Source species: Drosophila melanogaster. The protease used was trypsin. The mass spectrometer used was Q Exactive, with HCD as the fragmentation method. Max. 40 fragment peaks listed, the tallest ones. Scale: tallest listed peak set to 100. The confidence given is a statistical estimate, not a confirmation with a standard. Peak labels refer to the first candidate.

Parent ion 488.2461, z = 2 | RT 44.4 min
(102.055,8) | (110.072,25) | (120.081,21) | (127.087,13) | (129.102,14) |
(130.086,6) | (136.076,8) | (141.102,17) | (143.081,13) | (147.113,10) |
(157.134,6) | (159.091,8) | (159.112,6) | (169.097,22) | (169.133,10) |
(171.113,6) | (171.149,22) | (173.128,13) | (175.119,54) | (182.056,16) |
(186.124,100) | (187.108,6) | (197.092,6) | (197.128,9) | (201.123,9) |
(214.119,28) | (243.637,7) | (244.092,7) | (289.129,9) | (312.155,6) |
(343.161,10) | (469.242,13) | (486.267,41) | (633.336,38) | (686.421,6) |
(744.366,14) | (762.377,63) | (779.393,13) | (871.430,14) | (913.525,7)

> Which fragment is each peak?
imm. E 102.055, imm. F 120.081, PV-CO internal 169.133, y1+ 175.119, a2+ 186.124, b2-NH3+ 197.092, PV internal 197.128, b2+ 214.119, y4++ 243.637, PVD internal 312.155, b3+ 343.161, y4-NH3+ 469.242, y4+ 486.267, y5+ 633.336, y6-H2O+ 744.366, y6+ 762.377

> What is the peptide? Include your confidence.
NVEFPVDR (confidence 99%)

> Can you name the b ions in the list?
b2 and b3.

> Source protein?
LD23870p (RnpS1, Q9VHC0), residues 247 to 254.